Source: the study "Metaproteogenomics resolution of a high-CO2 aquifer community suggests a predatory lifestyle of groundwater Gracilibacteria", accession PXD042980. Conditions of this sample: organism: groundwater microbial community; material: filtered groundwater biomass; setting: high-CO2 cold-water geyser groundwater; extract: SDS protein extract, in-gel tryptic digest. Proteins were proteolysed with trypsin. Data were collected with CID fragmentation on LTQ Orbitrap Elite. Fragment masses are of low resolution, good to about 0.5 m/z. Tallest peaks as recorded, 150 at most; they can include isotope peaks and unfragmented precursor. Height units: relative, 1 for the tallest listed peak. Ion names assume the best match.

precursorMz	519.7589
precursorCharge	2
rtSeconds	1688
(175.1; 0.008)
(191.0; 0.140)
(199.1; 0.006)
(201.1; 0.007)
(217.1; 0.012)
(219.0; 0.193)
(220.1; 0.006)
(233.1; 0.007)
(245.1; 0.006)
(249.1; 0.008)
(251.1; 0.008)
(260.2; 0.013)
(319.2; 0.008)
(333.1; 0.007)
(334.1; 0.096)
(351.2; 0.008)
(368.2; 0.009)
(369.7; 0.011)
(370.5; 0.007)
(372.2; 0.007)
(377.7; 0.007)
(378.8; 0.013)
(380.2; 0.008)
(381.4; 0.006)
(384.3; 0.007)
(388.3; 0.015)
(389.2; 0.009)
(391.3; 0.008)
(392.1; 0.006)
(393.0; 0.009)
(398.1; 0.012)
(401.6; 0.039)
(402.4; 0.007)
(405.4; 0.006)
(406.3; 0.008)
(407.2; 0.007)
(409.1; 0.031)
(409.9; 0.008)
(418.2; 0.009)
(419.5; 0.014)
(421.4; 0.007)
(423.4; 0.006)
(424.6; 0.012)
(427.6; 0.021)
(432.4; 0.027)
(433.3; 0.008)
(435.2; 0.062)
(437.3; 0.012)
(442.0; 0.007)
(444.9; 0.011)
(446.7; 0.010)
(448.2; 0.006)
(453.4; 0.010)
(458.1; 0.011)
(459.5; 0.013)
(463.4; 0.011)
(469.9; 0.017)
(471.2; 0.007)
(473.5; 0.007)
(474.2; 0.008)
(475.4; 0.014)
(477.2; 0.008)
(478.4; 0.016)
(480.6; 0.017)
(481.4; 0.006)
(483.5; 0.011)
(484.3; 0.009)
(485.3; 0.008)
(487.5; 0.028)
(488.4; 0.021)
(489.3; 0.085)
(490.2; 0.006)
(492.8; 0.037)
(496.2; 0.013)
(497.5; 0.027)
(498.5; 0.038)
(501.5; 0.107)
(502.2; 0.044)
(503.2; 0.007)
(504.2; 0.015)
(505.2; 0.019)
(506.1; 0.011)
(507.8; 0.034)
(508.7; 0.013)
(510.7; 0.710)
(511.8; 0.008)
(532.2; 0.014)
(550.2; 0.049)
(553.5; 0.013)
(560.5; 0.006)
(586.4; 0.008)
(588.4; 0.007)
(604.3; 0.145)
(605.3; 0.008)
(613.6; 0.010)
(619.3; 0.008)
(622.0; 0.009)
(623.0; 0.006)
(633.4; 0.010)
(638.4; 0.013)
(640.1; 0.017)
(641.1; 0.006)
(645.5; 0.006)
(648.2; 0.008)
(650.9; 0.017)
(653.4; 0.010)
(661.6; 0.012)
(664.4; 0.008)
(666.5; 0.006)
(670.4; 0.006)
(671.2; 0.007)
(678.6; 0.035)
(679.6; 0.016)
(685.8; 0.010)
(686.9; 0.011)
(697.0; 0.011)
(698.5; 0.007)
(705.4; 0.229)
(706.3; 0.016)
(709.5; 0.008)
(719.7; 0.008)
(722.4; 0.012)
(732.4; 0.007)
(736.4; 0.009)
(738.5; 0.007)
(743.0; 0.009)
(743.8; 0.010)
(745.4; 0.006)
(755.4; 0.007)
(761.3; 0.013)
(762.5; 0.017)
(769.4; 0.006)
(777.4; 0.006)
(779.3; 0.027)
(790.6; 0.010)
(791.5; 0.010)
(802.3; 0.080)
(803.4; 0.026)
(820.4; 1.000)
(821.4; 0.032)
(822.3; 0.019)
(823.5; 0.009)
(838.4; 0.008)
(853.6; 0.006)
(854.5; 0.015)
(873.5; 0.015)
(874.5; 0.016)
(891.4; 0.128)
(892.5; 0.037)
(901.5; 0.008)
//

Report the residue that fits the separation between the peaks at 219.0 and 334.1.
The interval measures 115.1 and matches aspartate (D), residue mass 115.0.

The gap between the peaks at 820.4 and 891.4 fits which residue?
Gap: 71.0 | Match: alanine (A) | Residue mass: 71.0

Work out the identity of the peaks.
y4 = 489.3; y5 = 604.3; y6 = 705.4; y7 = 820.4; y8 = 891.4; b2 = 219.0; b3 = 334.1; b4 = 435.2; b5 = 550.2; b7 = 779.3; y7-H2O = 802.3; a2 = 191.0; precursor-H2O(2+) = 510.7; y4 isotope = 490.2; y5 isotope = 605.3; y6 isotope = 706.3; y7 isotope = 821.4

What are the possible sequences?
FADTDTQIK
Certainty: 98%